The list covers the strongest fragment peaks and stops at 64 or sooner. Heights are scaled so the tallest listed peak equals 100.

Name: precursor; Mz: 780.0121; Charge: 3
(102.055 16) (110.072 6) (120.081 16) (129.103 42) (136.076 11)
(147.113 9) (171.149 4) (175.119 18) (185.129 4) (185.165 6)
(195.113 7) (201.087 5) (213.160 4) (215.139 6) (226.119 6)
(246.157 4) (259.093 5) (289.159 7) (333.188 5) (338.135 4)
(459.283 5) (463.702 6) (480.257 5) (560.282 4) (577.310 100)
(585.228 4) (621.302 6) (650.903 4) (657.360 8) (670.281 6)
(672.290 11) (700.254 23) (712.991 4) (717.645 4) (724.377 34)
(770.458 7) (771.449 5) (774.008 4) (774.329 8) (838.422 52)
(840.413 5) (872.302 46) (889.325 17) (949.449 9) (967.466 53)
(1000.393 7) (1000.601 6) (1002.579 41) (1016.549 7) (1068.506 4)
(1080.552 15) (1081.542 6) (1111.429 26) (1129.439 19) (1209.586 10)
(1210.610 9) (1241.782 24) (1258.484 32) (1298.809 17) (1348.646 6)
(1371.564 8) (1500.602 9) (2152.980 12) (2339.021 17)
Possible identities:
- SDN[Ammonia-loss]REDGDKEELENFPFSAR (confidence 0.70)
Observed mass: 2337.014 Da
Peak annotations:
m/z 577.31: y(5)
m/z 967.47: y(8)
m/z 838.42: y(7)
m/z 872.30: b(8)
m/z 724.38: y(6)
m/z 1258.48: b(11)
m/z 1111.43: b(10)-H2O
m/z 700.25: b(6)
m/z 1129.44: b(10)
m/z 175.12: y(1)
m/z 102.06: imm E
m/z 120.08: imm F
m/z 1080.55: y(9)
m/z 1209.59: y(10)
m/z 1500.60: b(13)
m/z 949.45: y(8)-H2O
m/z 1371.56: b(12)
m/z 774.33: p-NH3 3+
m/z 289.16: y(5) 2+
m/z 1000.39: b(9)
m/z 480.26: y(4)
m/z 333.19: y(3)
m/z 259.09: int. EE
m/z 585.23: b(5)
m/z 560.28: y(5)-NH3
m/z 774.01: p-H2O 3+
m/z 246.16: y(2)

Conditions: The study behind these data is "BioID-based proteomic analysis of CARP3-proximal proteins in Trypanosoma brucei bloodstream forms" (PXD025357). The sample was sourced from Trypanosoma brucei. Experimental condition: material: cells; time: bloodstream form. The digesting enzyme was trypsin. The measurements were made on Q Exactive. Where isotope peaks gave a fragment's charge, it was converted to its singly charged m/z.